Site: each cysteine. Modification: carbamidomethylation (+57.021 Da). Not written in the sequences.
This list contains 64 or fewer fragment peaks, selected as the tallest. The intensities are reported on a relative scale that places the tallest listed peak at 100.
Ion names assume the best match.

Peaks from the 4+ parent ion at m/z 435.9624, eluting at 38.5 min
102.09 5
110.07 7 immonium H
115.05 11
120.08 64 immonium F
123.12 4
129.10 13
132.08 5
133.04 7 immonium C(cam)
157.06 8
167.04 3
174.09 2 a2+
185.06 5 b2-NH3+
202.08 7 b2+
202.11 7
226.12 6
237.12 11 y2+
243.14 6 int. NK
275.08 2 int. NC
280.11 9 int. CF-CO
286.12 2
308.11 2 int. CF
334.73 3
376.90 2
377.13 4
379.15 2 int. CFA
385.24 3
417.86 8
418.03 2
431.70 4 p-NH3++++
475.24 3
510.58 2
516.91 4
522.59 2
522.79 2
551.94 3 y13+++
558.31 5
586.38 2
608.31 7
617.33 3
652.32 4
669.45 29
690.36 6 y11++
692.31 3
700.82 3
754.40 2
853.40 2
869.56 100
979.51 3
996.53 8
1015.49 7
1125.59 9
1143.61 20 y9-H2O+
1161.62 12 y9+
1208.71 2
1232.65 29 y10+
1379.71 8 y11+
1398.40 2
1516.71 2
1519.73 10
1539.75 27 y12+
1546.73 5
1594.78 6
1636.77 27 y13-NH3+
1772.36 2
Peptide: SNCFAIRHFENKFA - 0.99
Molecular formula: C78H113N23O21S
Theoretical neutral mass: 1739.8202 Da
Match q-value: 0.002
Observed mass: 1739.820 Da

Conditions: The sample was prepared from Homo sapiens. Sample conditions: material: blood plasma; extract: acetonitrile precipitation and HLB solid-phase extraction (peptides). No enzymatic digestion preceded the measurement of these peptides. The instrument in this experiment was Q Exactive.